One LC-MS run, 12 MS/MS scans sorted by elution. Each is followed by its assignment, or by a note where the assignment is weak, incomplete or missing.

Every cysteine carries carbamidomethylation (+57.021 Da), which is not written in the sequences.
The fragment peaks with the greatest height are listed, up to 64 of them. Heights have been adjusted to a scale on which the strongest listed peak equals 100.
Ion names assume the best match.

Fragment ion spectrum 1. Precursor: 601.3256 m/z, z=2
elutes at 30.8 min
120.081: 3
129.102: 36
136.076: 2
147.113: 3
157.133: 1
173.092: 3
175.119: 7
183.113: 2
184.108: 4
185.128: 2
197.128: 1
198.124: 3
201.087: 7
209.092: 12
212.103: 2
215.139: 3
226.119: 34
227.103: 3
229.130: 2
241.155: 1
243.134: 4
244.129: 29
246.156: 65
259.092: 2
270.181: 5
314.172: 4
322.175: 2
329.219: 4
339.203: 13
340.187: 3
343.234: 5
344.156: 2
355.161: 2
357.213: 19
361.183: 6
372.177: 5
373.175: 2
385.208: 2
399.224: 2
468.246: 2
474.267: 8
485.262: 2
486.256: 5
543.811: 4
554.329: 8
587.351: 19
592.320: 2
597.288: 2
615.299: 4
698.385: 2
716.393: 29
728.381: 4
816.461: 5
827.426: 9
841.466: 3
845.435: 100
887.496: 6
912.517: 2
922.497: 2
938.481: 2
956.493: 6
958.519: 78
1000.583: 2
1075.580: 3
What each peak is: y1 at 175.119, int. IE-28 at 215.139, b2-18 at 226.119, b2-17 at 227.103, y2-17 at 229.130, int. IE at 243.134, b2 at 244.129, y2 at 246.156, int. EE at 259.092, a3 at 329.219, b3-18 at 339.203, b3-17 at 340.187, y3-17 at 344.156, b3 at 357.213, y3 at 361.183, int. IEE at 372.177, b4-18 at 468.246, y4 at 474.267, int. IEEI at 485.262, b4 at 486.256, y9^2+ at 543.811, y5 at 587.351, precursor-18^2+ at 592.320, b5-18 at 597.288, b5 at 615.299, y6-18 at 698.385, y6 at 716.393, b6 at 728.381, y7-18 at 827.426, b7 at 841.466, y7 at 845.435, b8-18 at 938.481, b8 at 956.493, y8 at 958.519
Best hit: DKIEEIIDAR
Match probability: 99%

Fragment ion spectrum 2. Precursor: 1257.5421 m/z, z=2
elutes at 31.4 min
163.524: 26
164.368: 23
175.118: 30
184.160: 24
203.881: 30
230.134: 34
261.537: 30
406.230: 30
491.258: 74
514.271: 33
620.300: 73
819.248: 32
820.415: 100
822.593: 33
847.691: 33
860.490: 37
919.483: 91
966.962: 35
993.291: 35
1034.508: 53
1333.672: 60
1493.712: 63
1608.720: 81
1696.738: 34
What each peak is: y1 at 175.118, y4 at 491.258, y5 at 620.300, y7 at 820.415, y8 at 919.483, y9 at 1034.508, y12 at 1333.672, y13 at 1493.712, y14 at 1608.720
Best hit: TGSVDEWMDCGNKDVTVETNTR
Match probability: 90%

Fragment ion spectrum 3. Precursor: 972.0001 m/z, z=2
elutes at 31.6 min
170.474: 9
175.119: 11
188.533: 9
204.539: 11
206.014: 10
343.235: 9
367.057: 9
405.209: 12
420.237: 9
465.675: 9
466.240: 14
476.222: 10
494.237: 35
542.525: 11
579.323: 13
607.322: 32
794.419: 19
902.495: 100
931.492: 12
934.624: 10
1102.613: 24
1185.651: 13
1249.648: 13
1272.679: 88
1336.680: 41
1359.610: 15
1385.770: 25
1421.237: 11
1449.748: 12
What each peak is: y1 at 175.119, y3 at 405.209, a4 at 466.240, b4-18 at 476.222, b4 at 494.237, a5 at 579.323, b5 at 607.322, y8 at 902.495, y10 at 1102.613, y11-64 at 1185.651, y11 at 1249.648, y12-64 at 1272.679, y12 at 1336.680, y13-64 at 1385.770
Best hit: EVQHLSM[Oxidation]SIPTSIVTER
Match probability: 90%

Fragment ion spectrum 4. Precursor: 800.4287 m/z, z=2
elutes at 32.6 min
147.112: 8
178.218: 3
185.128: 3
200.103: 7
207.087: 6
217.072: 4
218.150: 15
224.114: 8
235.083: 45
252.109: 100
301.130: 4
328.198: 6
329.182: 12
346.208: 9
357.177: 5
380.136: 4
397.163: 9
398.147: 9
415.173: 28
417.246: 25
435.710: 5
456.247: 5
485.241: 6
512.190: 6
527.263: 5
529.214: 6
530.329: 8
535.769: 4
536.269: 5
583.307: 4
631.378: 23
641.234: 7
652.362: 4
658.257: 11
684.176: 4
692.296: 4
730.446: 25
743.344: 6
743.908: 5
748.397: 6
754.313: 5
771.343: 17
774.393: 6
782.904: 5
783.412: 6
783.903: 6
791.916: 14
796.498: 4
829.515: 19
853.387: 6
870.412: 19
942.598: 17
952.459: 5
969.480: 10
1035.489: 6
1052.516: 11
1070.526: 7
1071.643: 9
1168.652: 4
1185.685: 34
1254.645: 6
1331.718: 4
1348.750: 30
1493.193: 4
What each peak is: y1 at 147.112, int. LA at 185.128, int. AQ at 200.103, y2 at 218.150, a2 at 224.114, b2-17 at 235.083, b2 at 252.109, int. HY at 301.130, y3-18 at 328.198, y3-17 at 329.182, y3 at 346.208, int. NEL at 357.177, b3-18 at 397.163, b3-17 at 398.147, b3 at 415.173, y4 at 417.246, b7^2+ at 435.710, int. NELV at 456.247, b8^2+ at 485.241, b4-17 at 512.190, b4 at 529.214, y5 at 530.329, b9^2+ at 535.769, b10-18^2+ at 583.307, y6 at 631.378, b5-17 at 641.234, b5 at 658.257, y7 at 730.446, a6 at 743.344, b6-17 at 754.313, b6 at 771.343, precursor-17^2+ at 791.916, y8 at 829.515, b7-17 at 853.387, b7 at 870.412, y9 at 942.598, b8-17 at 952.459, b8 at 969.480, b9-18 at 1052.516, b9 at 1070.526, y10 at 1071.643, y11-17 at 1168.652, y11 at 1185.685, b11 at 1254.645, y12-17 at 1331.718, y12 at 1348.750
Best hit: NHYNELVVTLAQAK
Match probability: 99%

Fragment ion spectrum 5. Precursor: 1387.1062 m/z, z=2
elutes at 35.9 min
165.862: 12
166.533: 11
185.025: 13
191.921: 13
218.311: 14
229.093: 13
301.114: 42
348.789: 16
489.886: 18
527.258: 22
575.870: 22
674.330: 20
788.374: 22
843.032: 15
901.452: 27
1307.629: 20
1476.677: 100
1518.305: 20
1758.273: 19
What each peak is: int. NN at 229.093, b3 at 301.114, y4 at 527.258, y5 at 674.330, y6 at 788.374, y7 at 901.452, y12 at 1476.677
Best hit: GNEINNYSFEEPGEYEINFHENK
Match probability: 90%

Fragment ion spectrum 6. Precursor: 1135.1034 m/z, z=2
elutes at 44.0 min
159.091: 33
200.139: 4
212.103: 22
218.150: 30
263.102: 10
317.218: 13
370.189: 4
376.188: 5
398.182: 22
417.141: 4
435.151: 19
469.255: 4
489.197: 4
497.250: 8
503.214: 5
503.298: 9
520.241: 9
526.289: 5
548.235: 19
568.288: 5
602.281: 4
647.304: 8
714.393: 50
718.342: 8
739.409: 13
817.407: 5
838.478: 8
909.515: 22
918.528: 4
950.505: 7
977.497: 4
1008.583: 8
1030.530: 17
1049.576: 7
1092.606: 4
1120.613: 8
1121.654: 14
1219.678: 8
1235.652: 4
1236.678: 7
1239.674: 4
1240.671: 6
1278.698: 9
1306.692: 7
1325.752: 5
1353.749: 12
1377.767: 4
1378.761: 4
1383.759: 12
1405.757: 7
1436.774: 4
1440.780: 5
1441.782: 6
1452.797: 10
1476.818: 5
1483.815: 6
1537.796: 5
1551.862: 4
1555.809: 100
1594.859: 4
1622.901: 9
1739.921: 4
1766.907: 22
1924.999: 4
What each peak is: imm(W) at 159.091, y2-18 at 200.139, int. PN at 212.103, y2 at 218.150, int. DF at 263.102, y3 at 317.218, int. FDL at 376.188, int. PNW at 398.182, b4-18 at 417.141, b4 at 435.151, int. PNWV at 497.250, y4 at 503.298, a5 at 520.241, int. PLLSD at 526.289, b5 at 548.235, int. PNWVA at 568.288, b6 at 647.304, y6 at 714.393, b7 at 718.342, b8 at 817.407, y17-17^2+ at 909.515, b10 at 1030.530, y11 at 1239.674, b12 at 1240.671, a13 at 1325.752, b13 at 1353.749, y12-18 at 1377.767, y12-18 isotope at 1378.761, b14 at 1440.780, b14 isotope at 1441.782, y13 at 1452.797, b15-18 at 1537.796, y14 at 1551.862, b15 at 1555.809, y15 at 1622.901, b17 at 1766.907
Best hit: GDFDLVAVGRPLLSDPNWVAK
Match probability: 99%

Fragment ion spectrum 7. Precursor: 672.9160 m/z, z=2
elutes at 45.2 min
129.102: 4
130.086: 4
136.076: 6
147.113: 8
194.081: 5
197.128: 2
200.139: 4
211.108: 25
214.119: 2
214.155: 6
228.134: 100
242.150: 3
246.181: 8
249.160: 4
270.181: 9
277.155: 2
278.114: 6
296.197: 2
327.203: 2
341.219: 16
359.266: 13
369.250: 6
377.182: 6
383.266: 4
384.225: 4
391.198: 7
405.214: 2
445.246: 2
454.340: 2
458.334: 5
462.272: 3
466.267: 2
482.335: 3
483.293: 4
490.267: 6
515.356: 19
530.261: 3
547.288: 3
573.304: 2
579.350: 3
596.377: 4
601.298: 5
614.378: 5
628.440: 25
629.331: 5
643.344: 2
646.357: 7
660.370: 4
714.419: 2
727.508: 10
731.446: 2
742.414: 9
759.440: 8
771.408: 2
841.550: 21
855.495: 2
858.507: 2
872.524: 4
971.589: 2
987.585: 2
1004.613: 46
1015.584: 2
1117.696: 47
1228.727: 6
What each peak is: y1-18 at 129.102, y1-17 at 130.086, imm(Y) at 136.076, y1 at 147.113, a2 at 200.139, b2-17 at 211.108, int. NV at 214.119, int. QI-28 at 214.155, b2 at 228.134, int. QI at 242.150, y2 at 246.181, int. IY-28 at 249.160, int. VLG at 270.181, int. IY at 277.155, int. YN at 278.114, int. NVL at 327.203, b3 at 341.219, y3 at 359.266, int. VLGV at 369.250, int. YNV at 377.182, int. LGVL at 383.266, int. NVLG at 384.225, int. IYN at 391.198, int. QIY at 405.214, y4 at 458.334, int. IYNV at 490.267, y5 at 515.356, b5-17 at 601.298, y6 at 628.440, y7 at 727.508, y8 at 841.550, y9-17 at 987.585, y9 at 1004.613, y10 at 1117.696, y11-17 at 1228.727
Best hit: VQIYNVLGVLVK
Match probability: 99%

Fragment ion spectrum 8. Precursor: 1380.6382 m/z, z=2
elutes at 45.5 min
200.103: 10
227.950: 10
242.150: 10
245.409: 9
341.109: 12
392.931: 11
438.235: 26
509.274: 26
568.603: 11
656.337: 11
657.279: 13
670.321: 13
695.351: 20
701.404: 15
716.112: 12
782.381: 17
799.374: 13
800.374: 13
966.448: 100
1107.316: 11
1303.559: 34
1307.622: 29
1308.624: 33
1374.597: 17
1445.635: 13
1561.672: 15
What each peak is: int. GAA at 200.103, b3 at 242.150, y4 at 438.235, y5 at 509.274, b8 at 670.321, y6 at 695.351, y7 at 782.381, b9-18 at 799.374, b9-18 isotope at 800.374, y11 at 1303.559, y12 at 1374.597, y13 at 1445.635
Best hit: LGAAGQGDFLAQADAAGMM[Oxidation]WSWAAGYK
Match probability: 45%
Also possible: LGAAGQGDFLAQADAAGM[Oxidation]MWSWAAGYK - 45%
Too few site-determining ions to place the modification firmly.

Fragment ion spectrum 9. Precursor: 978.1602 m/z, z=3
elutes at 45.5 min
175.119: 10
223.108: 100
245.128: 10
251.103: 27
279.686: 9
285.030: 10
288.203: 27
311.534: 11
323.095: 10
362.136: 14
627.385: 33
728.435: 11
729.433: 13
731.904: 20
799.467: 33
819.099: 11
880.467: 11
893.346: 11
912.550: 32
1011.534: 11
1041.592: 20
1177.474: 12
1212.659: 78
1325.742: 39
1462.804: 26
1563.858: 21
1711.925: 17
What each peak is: y1 at 175.119, a2 at 223.108, b2 at 251.103, y2 at 288.203, b3-18 at 362.136, y5 at 627.385, y6 at 728.435, y13^2+ at 731.904, y7 at 799.467, y8 at 912.550, y18-17^2+ at 1011.534, y9 at 1041.592, y11 at 1212.659, y12 at 1325.742, y13 at 1462.804, y14 at 1563.858
Best hit: SYEDASGALNITFTHLGNEIATPIELR
Match probability: 90%

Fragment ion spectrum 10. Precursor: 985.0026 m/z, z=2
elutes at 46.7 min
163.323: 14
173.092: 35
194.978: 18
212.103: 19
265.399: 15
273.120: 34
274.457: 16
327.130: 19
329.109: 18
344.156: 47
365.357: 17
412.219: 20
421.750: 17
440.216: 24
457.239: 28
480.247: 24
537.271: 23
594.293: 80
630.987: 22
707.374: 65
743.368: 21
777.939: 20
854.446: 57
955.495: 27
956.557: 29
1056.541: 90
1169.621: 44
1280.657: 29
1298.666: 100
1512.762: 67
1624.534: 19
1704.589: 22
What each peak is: b2 at 173.092, b3-18 at 212.103, int. TGN at 273.120, b4-17 at 327.130, b4 at 344.156, b5-17 at 440.216, b5 at 457.239, y4 at 480.247, y5 at 537.271, y6 at 594.293, y7 at 707.374, y8 at 854.446, y9 at 955.495, y10 at 1056.541, y11 at 1169.621, y12-18 at 1280.657, y12 at 1298.666, y14 at 1512.762
Best hit: ATGNIDVEITTFLGGTMTK
Match probability: 99%

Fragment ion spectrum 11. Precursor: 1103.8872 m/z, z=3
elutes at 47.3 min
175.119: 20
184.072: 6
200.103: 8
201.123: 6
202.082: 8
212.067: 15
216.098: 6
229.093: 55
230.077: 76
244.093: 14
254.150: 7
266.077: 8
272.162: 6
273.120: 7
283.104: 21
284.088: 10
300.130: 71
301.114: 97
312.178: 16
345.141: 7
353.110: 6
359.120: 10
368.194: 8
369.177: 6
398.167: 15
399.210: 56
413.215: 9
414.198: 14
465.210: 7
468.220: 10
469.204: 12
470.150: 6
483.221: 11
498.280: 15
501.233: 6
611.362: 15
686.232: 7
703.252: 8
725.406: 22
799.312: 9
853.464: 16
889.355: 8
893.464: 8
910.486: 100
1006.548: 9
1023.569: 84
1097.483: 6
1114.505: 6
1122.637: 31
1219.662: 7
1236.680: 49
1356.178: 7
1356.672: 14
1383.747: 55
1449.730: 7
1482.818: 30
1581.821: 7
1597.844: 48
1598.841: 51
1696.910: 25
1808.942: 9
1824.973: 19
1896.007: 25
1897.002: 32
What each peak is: y1 at 175.119, int. AQ at 200.103, int. LS at 201.123, b2-17 at 212.067, int. TN at 216.098, b2 at 229.093, int. NE at 244.093, int. ALS-18 at 254.150, int. ALS at 272.162, b3-17 at 283.104, b3 at 300.130, y2 at 312.178, int. TNE at 345.141, int. NED at 359.120, y3 at 399.210, b4 at 413.215, int. AQVD at 414.198, b5-17 at 483.221, y4 at 498.280, y5 at 611.362, y6 at 725.406, y7 at 853.464, y8-17 at 893.464, y8 at 910.486, y9-17 at 1006.548, y9 at 1023.569, y10 at 1122.637, y11-17 at 1219.662, y11 at 1236.680, y24^2+ at 1356.178, y24^2+ isotope at 1356.672, y12 at 1383.747, y13 at 1482.818, y14 at 1597.844, y14 isotope at 1598.841, y15 at 1696.910, y16 at 1824.973, y17 at 1896.007, y17 isotope at 1897.002
Best hit: NNALSVTNENEDIAQVDVFNVLGQNLVSHR
Match probability: 99%

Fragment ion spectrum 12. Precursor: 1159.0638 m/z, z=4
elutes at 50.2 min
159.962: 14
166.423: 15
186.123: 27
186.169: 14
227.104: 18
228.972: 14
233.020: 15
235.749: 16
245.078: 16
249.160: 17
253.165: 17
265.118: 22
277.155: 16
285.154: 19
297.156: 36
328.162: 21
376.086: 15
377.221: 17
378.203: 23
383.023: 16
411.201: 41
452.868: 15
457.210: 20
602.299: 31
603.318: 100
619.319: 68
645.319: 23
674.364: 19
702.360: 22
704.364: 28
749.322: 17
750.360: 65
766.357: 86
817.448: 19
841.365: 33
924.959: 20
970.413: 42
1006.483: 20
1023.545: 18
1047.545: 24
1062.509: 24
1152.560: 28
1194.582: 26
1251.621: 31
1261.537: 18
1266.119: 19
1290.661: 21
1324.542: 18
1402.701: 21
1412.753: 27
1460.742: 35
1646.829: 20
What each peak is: int. ANV at 285.154, int. PAQ at 297.156, int. NNV at 328.162, y3 at 377.221, int. LTY at 378.203, int. PAQN at 411.201, int. PEMV at 457.210, b5-17 at 602.299, y5 at 603.318, b5 at 619.319, b11^2+ at 645.319, y12^2+ at 702.360, y6 at 704.364, b6-17 at 749.322, b6 at 766.357, y7 at 817.448, y9 at 1047.545, b9 at 1062.509, y20^2+ at 1194.582, y13 at 1460.742, y14 at 1646.829
Best hit: KYNNVM[Oxidation]PAQNLSDDEIANVLTYIYNSWGNNKTEITPEMVK
Match probability: 90%

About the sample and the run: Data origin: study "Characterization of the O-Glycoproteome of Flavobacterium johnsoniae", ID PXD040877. The material is from Flavobacterium johnsoniae UW101. Sample details: strain: UW101; extract: SDS-PAGE gel bands, trypsin digest. Cleavage enzyme: trypsin. Instrument for these spectra: Orbitrap Fusion Lumos.